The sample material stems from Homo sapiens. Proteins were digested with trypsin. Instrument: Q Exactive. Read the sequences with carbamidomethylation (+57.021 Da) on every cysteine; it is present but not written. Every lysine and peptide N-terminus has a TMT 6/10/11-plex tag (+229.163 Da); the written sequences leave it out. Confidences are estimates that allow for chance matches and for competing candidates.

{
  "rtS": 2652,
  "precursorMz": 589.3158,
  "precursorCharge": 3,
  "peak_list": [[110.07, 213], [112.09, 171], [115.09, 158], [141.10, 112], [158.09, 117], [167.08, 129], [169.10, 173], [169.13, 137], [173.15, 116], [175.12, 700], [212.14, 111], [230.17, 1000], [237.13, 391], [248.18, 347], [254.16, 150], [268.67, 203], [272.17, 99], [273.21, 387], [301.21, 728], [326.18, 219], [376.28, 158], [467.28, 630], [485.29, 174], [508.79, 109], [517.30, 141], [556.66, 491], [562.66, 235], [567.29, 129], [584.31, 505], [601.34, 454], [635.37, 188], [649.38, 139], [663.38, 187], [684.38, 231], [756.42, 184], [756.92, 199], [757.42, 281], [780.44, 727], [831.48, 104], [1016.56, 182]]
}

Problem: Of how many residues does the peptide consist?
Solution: Residues: 15.

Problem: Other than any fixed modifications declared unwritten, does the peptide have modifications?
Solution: Yes. Reportable: phosphorylation on S3.

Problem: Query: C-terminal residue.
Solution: R (arginine).

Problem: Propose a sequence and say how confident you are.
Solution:
- APS[Phospho]PAPRPVPGSPAR	confident, 99%

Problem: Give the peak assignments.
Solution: y1 (175.12), y6 (584.31), y8 (780.44), y10++ (517.30), y12++ (601.34), b1 (301.21), y1-NH3 (158.09), y3-NH3 (326.18), y6-NH3 (567.29), y10-NH3 (1016.56), y10-NH3++ (508.79), y14-H3PO4++ (684.38), b3-H3PO4 (467.28), b5-H3PO4 (635.37), b12-H3PO4++ (663.38), a1 (273.21), p-H3PO4+++ (556.66), internal-PA-CO (141.10), internal-PA (169.10), internal-PR (254.16), imm(R-NH3) (112.09), tag ion (230.17)